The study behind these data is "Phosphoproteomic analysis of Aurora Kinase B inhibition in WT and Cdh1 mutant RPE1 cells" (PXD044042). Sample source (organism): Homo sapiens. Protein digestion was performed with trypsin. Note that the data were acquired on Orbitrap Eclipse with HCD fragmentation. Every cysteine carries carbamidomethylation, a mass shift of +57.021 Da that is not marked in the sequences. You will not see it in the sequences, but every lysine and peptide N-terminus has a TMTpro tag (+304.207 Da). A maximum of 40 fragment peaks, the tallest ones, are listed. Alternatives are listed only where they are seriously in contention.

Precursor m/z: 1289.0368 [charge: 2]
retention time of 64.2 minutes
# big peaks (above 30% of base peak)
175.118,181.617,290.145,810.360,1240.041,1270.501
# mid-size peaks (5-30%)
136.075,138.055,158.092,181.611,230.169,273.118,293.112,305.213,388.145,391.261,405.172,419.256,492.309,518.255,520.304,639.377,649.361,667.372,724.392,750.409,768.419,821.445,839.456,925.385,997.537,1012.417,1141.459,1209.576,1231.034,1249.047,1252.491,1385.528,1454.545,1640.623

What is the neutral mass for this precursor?
First m/z − 1.00728, then × 2: 2576.059 Da.

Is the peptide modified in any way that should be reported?
Yes, the peptide carries phosphorylation on S7.

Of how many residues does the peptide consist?
18 residues.

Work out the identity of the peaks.
175.12  y1
290.15  y2
405.17  y3
518.26  y4
810.36  y6
925.39  y7
1012.42  y8
1141.46  y9
1270.50  y10
1385.53  y11
419.26  b1
520.30  b2
667.37  b3
768.42  b4
839.46  b5
158.09  y1-NH3
273.12  y2-NH3
388.15  y3-NH3
1252.49  y10-H2O
1454.55  y12-H3PO4
1640.62  y13-H3PO4
649.36  b3-H2O
750.41  b4-H2O
821.45  b5-H2O
1209.58  b8-H3PO4
391.26  a1
492.31  a2
639.38  a3
1240.04  p-H3PO4++
293.11  internal-YE
136.08  imm. Y
305.21  tag ion

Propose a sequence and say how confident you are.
{"NTFTAWS[+79.9663]DEESDYEIDDR": "99%"}

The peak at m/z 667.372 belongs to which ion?
m/z 667.372 corresponds to b3, i.e. the first 3 residues (NTF), charge 1+.

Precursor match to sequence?
By calculation the m/z is 1289.0349, which means an error of +1.5 ppm.

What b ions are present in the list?
b1, b2, b3, b4 and b5.